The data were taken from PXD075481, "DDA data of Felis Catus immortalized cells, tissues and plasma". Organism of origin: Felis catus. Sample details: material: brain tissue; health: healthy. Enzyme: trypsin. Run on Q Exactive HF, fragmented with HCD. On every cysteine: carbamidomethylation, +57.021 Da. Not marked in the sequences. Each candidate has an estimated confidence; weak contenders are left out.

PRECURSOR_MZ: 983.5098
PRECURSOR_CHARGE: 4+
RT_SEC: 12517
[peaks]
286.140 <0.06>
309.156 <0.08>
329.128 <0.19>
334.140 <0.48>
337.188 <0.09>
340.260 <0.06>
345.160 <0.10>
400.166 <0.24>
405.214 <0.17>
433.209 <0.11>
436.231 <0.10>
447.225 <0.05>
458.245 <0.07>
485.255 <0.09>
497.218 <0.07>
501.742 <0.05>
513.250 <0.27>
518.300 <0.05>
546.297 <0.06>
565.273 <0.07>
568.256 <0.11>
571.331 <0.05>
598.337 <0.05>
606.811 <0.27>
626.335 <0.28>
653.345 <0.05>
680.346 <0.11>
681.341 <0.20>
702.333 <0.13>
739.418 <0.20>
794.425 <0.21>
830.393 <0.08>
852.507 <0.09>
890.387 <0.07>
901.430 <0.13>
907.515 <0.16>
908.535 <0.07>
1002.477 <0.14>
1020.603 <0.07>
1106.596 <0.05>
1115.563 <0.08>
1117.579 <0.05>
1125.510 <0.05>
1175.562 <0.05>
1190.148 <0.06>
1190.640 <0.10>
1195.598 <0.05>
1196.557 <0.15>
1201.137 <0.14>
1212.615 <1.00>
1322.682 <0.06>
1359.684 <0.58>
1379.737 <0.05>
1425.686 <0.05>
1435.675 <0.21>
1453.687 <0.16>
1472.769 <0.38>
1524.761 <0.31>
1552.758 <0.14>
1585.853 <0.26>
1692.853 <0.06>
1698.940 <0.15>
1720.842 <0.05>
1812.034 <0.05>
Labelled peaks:
y3 +NFR: 436.231
y4 +E: 565.273
y5 +H: 702.333
y6 +Q: 830.393
y7 +A: 901.430
y8 +T: 1002.477
y8^2+: 501.742
y9 +L: 1115.563
y10 +P: 1212.615
y10^2+: 606.811
y11 +F: 1359.684
y11^2+: 680.346
y12 +L: 1472.769
y13 +L: 1585.853
y14 +L: 1698.940
y15 +L: 1812.034
y21^2+: 1190.148
b3 +FAD: 334.140
b4 +V: 433.209
b5 +L: 546.297
b10: 1125.510
b11 +A: 1196.557
b14 +LGS: 1453.687
b15 +V: 1552.758
b17 +PA: 1720.842
y10-NH3: 1195.598
b14-H2O: 1435.675
a4: 405.214
a5: 518.300
a14: 1425.686
a15: 1524.761
a17: 1692.853
internal ADV: 286.140
internal PAC: 329.128
internal PAPA: 337.188
internal LLL: 340.260
internal CAL: 345.160
internal APAC: 400.166
internal CALL: 458.245
internal PAPAC: 497.218
internal PACAL: 513.250
internal PAPACA: 568.256
internal PACALL: 626.335
y21^2+ isotope: 1190.640
Candidate peptides:
  FADVLGLEEEALGSVPAPACALLLLFPLTAQHENFR, carrying a sodium ion in place of a proton (+21.982 Da) at an undetermined site, 90%
Source protein: Ubiquitin carboxyl-terminal hydrolase (UCHL1, A0ABI7ZPN9)
Location: 152-187
Precursor neutral mass: 3930.010 Da